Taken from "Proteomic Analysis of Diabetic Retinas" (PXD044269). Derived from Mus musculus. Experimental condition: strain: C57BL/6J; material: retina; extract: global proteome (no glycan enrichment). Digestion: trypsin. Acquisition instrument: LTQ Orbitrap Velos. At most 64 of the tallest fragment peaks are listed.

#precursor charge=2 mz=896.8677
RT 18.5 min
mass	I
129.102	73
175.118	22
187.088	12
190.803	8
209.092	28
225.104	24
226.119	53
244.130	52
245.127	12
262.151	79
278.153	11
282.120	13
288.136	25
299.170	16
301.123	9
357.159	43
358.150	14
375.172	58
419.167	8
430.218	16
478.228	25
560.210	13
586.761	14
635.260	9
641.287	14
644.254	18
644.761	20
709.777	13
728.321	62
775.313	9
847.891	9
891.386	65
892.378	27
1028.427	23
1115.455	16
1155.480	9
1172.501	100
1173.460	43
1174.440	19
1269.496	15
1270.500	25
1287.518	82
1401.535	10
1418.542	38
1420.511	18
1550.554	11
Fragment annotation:
1172.501,y10
1287.518,y11
262.151,y2
891.386,y7
728.321,y6
375.172,b3
226.119,b2-H2O
244.130,b2
357.159,b3-H2O
1418.542,y12
1270.500,y11-NH3
478.228,y4
1028.427,y8
175.118,y1
644.761,y11++ isotope
644.254,y11++
1115.455,y9
1269.496,y11-H2O
641.287,y5
358.150,b3-NH3
586.761,y10++
709.777,y12++
282.120,int. GSH
245.127,y2-NH3
1401.535,y12-NH3
1155.480,y10-NH3
775.313,y13++
635.260,y11-H2O++
Possible sequences:
* DKMMN[+0.9840]GSHYSYSESR (98%)
Mass error: +0.9 ppm
Bonds covered: 12 of 14
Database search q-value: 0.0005
Stretches of unproven order: D1-K2, S12-E13